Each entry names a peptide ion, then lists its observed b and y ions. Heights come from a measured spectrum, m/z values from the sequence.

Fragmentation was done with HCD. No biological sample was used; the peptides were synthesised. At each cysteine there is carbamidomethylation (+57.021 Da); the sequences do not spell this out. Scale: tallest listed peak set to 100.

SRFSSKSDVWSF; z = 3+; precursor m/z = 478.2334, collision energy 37
<pre>
166.09|100 = y1
244.14|5 = b2
253.12|24 = y2
390.70|5 = b7^2
391.21|4 = b3
448.22|21 = b8^2
478.24|7 = b4
497.75|6 = b9^2
565.27|11 = b5
634.31|4 = b11^2
693.37|11 = b6
780.40|4 = b7
895.43|20 = b8
994.50|4 = b9
</pre>

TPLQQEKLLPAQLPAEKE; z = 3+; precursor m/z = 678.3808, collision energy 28
<pre>
148.06|9 = y1
199.11|10 = b2
276.16|17 = y2
287.15|6 = y5^2
312.19|8 = b3
343.69|1 = y6^2
405.20|5 = y3
413.23|5 = b7^2
440.25|9 = b4
469.77|41 = b8^2
476.24|3 = y4
491.76|83 = y9^2
526.31|36 = b9^2
548.31|10 = y10^2
568.31|8 = b5
573.29|90 = y5
574.84|4 = b10^2
610.36|7 = b11^2
668.90|2 = y12^2
674.39|22 = b12^2
686.37|22 = y6
697.35|13 = b6
730.93|21 = b13^2
733.42|4 = y13^2
814.43|12 = y7
814.97|3 = b15^2
825.45|16 = b7
861.48|8 = y15^2
879.49|4 = b16^2
885.47|16 = y8
918.02|13 = y16^2
938.53|27 = b8
966.54|6 = y17^2
982.52|100 = y9
1051.61|38 = b9
1095.60|5 = y10
1208.69|2 = y11
1219.70|2 = b11
1347.76|3 = b12
1460.85|3 = b13
</pre>

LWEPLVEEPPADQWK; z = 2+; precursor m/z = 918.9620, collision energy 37
<pre>
147.11|4 = y1
300.17|29 = b2
333.19|7 = y2
429.21|6 = b3
461.25|8 = y3
526.27|3 = b4
576.28|8 = y4
647.31|2 = y5
744.37|17 = y6
841.42|100 = y7
970.46|7 = y8
1099.51|8 = y9
1198.57|7 = y10
1408.71|6 = y12
</pre>

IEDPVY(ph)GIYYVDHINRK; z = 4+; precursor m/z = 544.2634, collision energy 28
<pre>
147.11|5 = y1
243.13|20 = b2
303.21|1 = y2
334.20|6 = y5^2
358.16|10 = b3
391.72|6 = y6^2
403.21|7 = y9^3
417.26|5 = y3
441.25|20 = y7^2
455.21|11 = b4
522.78|46 = y8^2
530.34|7 = y4
554.28|30 = b5
604.31|100 = y9^2
606.30|13 = y14^3
644.64|2 = y15^3
660.86|11 = y10^2
667.40|15 = y5
689.37|33 = y11^2
782.43|14 = y6
797.31|5 = b6
810.88|19 = y12^2
854.33|34 = b7
881.50|9 = y7
967.42|6 = b8
1044.56|3 = y8
</pre>

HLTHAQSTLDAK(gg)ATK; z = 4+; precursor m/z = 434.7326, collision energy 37
<pre>
147.11|65 = y1
245.13|36 = b4^2
248.16|44 = y2
251.15|43 = b2
280.65|18 = b5^2
319.20|60 = y3
344.68|100 = b6^2
352.20|13 = b3
388.20|38 = b7^2
438.72|16 = b8^2
489.26|29 = b4
552.78|38 = b10^2
560.29|38 = b5
632.37|10 = y5
688.35|18 = b6
747.40|14 = y6
</pre>

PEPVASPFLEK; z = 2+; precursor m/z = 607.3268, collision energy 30
<pre>
147.11|7 = y1
227.10|59 = b2
276.16|4 = y2
324.16|2 = b3
389.24|3 = y3
423.22|3 = b4
494.28|91 = y9^2
581.29|1 = b6
633.36|22 = y5
720.39|18 = y6
791.43|58 = y7
890.50|16 = y8
987.55|100 = y9
1116.59|3 = y10
</pre>

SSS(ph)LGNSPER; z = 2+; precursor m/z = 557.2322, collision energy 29
<pre>
175.07|13 = b2
175.12|6 = y1
304.16|1 = y2
342.07|6 = b3
386.70|2 = y7^2
401.21|26 = y3
488.25|25 = y4
602.29|44 = y5
626.22|1 = b6
659.31|100 = y6
772.39|25 = y7
939.39|10 = y8
</pre>

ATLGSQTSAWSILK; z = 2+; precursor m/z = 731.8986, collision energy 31
<pre>
147.11|42 = y1
173.09|36 = b2
260.20|42 = y2
286.18|2 = b3
343.20|10 = b4
373.28|14 = y3
430.23|7 = b5
460.31|47 = y4
645.86|7 = y12^2
646.39|35 = y5
717.43|24 = y6
804.46|56 = y7
905.51|80 = y8
1003.48|3 = b10
1033.57|30 = y9
1090.52|2 = b11
1120.60|39 = y10
1177.62|100 = y11
1290.71|15 = y12
</pre>

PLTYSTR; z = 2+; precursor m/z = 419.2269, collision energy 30
<pre>
175.12|8 = y1
211.14|19 = b2
276.17|1 = y2
312.19|4 = b3
363.20|7 = y3
526.26|19 = y4
627.31|100 = y5
740.39|40 = y6
</pre>

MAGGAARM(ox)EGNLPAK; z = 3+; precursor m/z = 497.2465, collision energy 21
<pre>
203.08|16 = b2
260.11|1 = b3
315.20|2 = y3
551.79|3 = y10^2
587.31|2 = y11^2
615.82|5 = y12^2
644.33|100 = y13^2
679.85|63 = y14^2
</pre>

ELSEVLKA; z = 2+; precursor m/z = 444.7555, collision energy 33
<pre>
218.15|100 = y2
243.13|9 = b2
323.69|2 = y6^2
330.17|3 = b3
331.23|47 = y3
430.30|40 = y4
459.21|2 = b4
559.34|17 = y5
646.38|48 = y6
759.46|2 = y7
</pre>

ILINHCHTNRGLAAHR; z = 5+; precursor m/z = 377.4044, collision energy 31
<pre>
175.12|65 = y1
227.18|10 = b2
227.63|3 = y4^2
284.17|5 = y5^2
312.18|9 = y2
383.21|13 = y3
431.55|3 = y11^3
447.75|9 = y8^2
454.25|12 = y4
477.24|36 = y12^3
498.28|30 = y9^2
515.25|26 = y13^3
552.95|11 = y14^3
566.81|59 = y10^2
624.36|15 = y6
646.82|100 = y11^2
715.35|11 = y12^2
772.37|3 = y13^2
</pre>

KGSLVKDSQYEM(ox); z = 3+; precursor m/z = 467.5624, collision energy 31
<pre>
137.08|3 = b3^2
166.05|100 = y1
186.12|4 = b2
273.16|3 = b3
295.10|8 = y2
364.72|4 = b7^2
386.24|14 = b4
408.23|6 = b8^2
458.16|5 = y3
472.26|12 = b9^2
485.31|34 = b5
553.80|9 = b10^2
613.40|4 = b6
618.32|7 = b11^2
728.43|3 = b7
815.46|3 = b8
943.52|4 = b9
</pre>